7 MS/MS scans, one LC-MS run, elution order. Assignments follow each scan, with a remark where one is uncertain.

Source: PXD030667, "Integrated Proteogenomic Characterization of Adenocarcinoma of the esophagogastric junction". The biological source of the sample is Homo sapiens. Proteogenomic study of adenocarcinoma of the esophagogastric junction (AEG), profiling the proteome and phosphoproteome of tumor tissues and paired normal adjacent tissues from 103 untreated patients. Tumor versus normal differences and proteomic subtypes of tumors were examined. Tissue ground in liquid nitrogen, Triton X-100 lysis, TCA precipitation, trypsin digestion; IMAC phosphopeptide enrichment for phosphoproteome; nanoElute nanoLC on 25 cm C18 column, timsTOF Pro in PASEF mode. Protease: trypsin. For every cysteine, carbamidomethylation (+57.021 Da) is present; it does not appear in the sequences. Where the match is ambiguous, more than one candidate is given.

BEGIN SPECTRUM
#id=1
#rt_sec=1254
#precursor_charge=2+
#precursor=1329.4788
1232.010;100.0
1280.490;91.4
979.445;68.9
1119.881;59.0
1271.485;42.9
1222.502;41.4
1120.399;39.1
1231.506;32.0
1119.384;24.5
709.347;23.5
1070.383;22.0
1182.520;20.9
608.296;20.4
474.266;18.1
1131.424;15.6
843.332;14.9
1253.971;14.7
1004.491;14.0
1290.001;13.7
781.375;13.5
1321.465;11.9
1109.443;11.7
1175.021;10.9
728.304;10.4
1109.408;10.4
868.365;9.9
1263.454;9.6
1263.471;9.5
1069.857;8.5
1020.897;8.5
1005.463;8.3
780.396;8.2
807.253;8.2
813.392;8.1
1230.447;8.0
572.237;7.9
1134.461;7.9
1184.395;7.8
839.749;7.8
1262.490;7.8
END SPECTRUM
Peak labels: 608.296 is y6 | 709.347 is y7 +T | 780.396 is y8 +A | 1004.491 is y10 +SH | 1119.881 is b19 2+ | 474.266 is b4-H2O | 728.304 is b6-H3PO4 | 843.332 is b7-H3PO4 | 1280.490 is p-H3PO4 2+
Leading candidate: KYSIS[+79.9663]S[+79.9663]DNS[+79.9663]DTTDSHATSTSASR (speculative, 25%); or KYSIS[+79.9663]S[+79.9663]DNSDT[+79.9663]TDSHATSTSASR (speculative, 10%); or KY[+79.9663]SISS[+79.9663]DNS[+79.9663]DTTDSHATSTSASR (speculative, 10%); or KYSIS[+79.9663]S[+79.9663]DNSDTTDS[+79.9663]HATSTSASR (speculative, 5%); or anything else (tentative, 50%)
The peaks do not settle the modification site.

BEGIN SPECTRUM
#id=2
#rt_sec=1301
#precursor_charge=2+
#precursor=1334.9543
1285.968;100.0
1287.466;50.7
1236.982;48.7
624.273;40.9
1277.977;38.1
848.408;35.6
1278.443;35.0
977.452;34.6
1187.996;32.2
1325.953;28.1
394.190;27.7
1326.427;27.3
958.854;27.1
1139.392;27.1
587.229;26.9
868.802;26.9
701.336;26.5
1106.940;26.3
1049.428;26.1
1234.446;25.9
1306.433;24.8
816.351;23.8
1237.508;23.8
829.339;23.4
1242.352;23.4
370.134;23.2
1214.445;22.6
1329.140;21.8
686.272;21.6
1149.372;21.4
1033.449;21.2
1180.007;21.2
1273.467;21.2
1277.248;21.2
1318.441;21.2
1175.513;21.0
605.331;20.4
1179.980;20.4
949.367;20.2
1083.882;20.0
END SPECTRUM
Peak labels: no ion series assigned
Leading candidate: no confident match

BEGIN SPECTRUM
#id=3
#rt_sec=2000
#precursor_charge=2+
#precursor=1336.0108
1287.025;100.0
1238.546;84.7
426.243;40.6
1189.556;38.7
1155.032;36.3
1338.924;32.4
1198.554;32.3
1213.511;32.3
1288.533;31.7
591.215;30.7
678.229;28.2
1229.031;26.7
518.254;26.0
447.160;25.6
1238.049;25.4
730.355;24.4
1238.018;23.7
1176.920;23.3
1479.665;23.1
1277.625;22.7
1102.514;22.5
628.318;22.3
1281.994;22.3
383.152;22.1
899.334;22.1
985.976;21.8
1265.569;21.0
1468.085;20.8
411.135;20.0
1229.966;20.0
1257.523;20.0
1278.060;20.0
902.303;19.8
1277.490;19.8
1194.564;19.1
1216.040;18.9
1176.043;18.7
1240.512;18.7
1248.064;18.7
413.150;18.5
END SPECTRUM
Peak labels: no ion series assigned
Leading candidate: unidentified

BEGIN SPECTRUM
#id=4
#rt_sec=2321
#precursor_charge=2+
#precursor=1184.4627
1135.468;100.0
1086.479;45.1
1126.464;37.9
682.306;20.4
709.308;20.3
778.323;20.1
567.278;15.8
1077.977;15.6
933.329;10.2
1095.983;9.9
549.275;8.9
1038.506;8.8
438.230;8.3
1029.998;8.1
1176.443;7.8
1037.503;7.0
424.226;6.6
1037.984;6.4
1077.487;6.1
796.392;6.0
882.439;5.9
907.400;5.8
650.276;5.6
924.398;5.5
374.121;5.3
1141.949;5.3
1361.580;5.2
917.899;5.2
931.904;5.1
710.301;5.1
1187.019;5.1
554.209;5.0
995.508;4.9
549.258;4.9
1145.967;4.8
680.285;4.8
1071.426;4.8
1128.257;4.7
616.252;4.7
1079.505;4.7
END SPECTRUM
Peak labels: 567.278 is y4 | 682.306 is y5 +D | 995.508 is y8 +ISL | 709.308 is b6 | 924.398 is b9 +SGA | 778.323 is b7-H2O | 1135.468 is p-H3PO4 2+
Leading candidate: RTGS[+79.9663]NISGAS[+79.9663]S[+79.9663]DISLDEQYK (speculative, 25%); or RTGS[+79.9663]NIS[+79.9663]GAS[+79.9663]SDISLDEQYK (speculative, 20%); or RTGS[+79.9663]NIS[+79.9663]GASS[+79.9663]DISLDEQYK (speculative, 15%); or RT[+79.9663]GSNISGAS[+79.9663]S[+79.9663]DISLDEQYK (speculative, 10%); or anything else (speculative, 30%)
The peaks do not settle the modification site.

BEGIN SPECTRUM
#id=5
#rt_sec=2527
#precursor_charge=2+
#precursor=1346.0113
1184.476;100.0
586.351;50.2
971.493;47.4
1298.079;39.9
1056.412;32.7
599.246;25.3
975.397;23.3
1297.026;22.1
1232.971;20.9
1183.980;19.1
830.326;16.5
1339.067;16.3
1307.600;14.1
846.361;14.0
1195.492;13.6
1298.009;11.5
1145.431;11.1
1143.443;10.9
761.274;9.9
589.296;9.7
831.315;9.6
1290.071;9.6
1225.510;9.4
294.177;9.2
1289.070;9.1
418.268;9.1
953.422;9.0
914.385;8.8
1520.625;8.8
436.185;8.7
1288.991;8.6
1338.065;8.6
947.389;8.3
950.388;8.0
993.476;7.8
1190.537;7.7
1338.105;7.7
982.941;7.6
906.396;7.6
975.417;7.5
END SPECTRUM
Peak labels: 436.185 is y3 +ECK | 599.246 is y4 +Y | 1056.412 is y8 | 1143.443 is y9 +S | 1232.971 is y21 2+ | 1183.980 is y21-H3PO4 2+ | 589.296 is b6-H3PO4 | 906.396 is b9-H3PO4 | 1297.026 is p-H3PO4 2+
Leading candidate: PEPPVS[+79.9663]GEMDDNSLSPEACYECK (tentative, 40%); or PEPPVSGEMDDNS[+79.9663]LSPEACYECK (speculative, 35%); or PEPPVSGEMDDNSLS[+79.9663]PEACYECK (speculative, 10%)
The peaks do not settle the modification site.

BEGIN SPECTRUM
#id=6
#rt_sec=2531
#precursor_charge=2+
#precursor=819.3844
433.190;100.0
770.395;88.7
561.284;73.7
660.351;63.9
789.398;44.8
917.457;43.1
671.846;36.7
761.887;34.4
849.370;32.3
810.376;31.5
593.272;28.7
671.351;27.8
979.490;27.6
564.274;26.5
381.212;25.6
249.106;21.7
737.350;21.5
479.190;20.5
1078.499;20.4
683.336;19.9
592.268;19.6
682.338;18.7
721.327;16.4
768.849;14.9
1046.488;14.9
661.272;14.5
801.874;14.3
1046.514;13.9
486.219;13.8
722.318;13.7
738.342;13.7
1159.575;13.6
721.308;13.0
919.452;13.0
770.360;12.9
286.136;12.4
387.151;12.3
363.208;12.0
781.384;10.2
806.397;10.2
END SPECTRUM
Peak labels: 249.106 is y2 +TE | 433.190 is y4 +PS | 561.284 is y5 +K | 660.351 is y6 +V | 789.398 is y7 +E | 917.457 is y8 +Q | 1046.488 is y9 +E | 1159.575 is y10 +L | 768.849 is y13 2+ +PS[+79.9663]L | 479.190 is b4 | 592.268 is b5 +L | 721.308 is b6 +E | 849.370 is b7 +Q | 671.351 is y12-H3PO4 2+ | 381.212 is b4-H3PO4 | 979.490 is b9-H3PO4 | 737.350 is b13-NH3 2+ | 564.274 is a5 | 770.395 is p-H3PO4 2+ | 810.376 is p-H2O 2+ | 286.136 is int(PST) | 387.151 is int(EQE) | 486.219 is int(EQEV)
Leading candidate: TPS[+79.9663]LLEQEVKPSTE (tentative, 50%); or T[+79.9663]PSLLEQEVKPSTE (tentative, 45%)
The peaks do not settle the modification site.

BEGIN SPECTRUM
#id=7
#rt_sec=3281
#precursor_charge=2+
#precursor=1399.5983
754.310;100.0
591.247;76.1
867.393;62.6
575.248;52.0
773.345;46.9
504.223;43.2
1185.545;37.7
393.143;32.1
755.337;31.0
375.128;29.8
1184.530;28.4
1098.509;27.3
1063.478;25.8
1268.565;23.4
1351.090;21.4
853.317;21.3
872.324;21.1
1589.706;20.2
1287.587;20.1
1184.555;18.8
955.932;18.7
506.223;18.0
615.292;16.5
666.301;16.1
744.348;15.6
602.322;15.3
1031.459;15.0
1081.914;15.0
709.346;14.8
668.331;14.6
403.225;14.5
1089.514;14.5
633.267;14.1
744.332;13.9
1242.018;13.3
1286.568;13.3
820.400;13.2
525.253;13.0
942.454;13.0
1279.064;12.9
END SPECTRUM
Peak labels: 504.223 is y4 | 591.247 is y5 +S | 754.310 is y6 +Y | 867.393 is y7 +I | 1184.530 is y10 +PGY | 1063.478 is y19 2+ | 393.143 is b4 | 506.223 is b5 +I | 1268.565 is y11-NH3 | 955.932 is y17-NH3 2+ | 375.128 is b4-H2O | 575.248 is b6-H3PO4 | 773.345 is b8-H3PO4 | 853.317 is b8-H2O | 1286.568 is b13-H3PO4
Leading candidate: M[+15.9949]SSAIS[+79.9663]PTPEISSETPGYIYSSNFH (fair, 65%); or M[+15.9949]SSAISPTPEISSET[+79.9663]PGYIYSSNFH (speculative, 15%); or anything else (speculative, 20%)
The peaks do not settle the modification site.